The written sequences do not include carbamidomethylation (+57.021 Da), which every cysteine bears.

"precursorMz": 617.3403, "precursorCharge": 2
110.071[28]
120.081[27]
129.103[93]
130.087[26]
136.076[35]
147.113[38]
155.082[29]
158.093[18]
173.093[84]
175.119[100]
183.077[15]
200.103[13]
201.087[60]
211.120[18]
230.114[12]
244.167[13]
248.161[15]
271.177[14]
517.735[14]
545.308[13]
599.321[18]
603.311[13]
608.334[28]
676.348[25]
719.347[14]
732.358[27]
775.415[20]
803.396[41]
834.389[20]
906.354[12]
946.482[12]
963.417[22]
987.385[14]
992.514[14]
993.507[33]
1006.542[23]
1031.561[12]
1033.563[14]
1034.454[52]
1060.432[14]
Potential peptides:
1. ARSEQFINLR [high, 90%]
Calculated mass: 1232.6626 Da
Share of listed intensity explained: 23%
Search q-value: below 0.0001
Protein match: Calpain-1 catalytic subunit (CAPN1, P07384)
Stretches of unproven order: A1-R2, S3-F6, I7-N8
Assigned peaks: 120.081 = imm F | 158.093 = y1-NH3 | 175.119 = y1 | 211.120 = b2-NH3 | 271.177 = y2-NH3 | 608.334 = p-H2O^2 | 719.347 = b6 | 946.482 = b8 | 1006.542 = y8

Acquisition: The origin of the sample is Homo sapiens. The study asks how the expression level of the dominant keratin 14 R125P mutation, which causes epidermolysis bullosa simplex, reshapes the adhesome and matrisome. Integrin adhesion complexes were isolated from isogenic human keratinocyte lines expressing defined ratios of wild-type and mutant K14 and quantified by label-free spectral-count proteomics. Conditions of this sample: material: integrin adhesion complexes from keratinocytes; time: 72 h culture; extract: DTBP-crosslinked integrin adhesion complex isolation, in-gel trypsin digestion. Peptides were produced with trypsin as the protease. The spectra were recorded on Q Exactive HF.